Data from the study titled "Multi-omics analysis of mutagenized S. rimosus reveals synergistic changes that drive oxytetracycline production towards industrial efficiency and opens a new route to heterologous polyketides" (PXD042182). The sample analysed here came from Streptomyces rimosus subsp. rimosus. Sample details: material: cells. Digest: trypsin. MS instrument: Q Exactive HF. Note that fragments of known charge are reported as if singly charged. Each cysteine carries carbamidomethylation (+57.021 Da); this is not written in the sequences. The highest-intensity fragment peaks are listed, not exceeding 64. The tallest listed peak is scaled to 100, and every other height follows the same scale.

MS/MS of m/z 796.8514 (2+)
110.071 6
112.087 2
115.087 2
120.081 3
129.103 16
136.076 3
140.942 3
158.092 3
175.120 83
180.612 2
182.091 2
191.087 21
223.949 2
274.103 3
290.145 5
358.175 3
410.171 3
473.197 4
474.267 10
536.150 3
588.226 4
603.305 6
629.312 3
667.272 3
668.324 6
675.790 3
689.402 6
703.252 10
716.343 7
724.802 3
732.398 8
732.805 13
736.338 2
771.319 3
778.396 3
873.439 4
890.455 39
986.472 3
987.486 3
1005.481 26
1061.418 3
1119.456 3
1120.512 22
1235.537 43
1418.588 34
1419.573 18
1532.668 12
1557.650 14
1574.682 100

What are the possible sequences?
KNDDDDMRELADR
Match confidence: 0.99

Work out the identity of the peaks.
- y1, 175.12
- y2, 290.15
- y4, 474.27
- y5, 603.31
- y7, 890.46
- y8, 1005.48
- y9, 1120.51
- y10, 1235.54
- y11 2+, 675.79
- y12 2+, 732.81
- b3, 358.18
- b4, 473.20
- b5, 588.23
- b6, 703.25
- b9, 1119.46
- b12, 1418.59
- y1-NH3, 158.09
- y7-NH3, 873.44
- y8-H2O, 987.49
- y11-NH3 2+, 667.27
- immonium R-NH3, 112.09

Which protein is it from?
Peptidase propeptide and YPEB domain protein (SRIMR7_08755, A0ABY3YWB7), residues 80 to 92.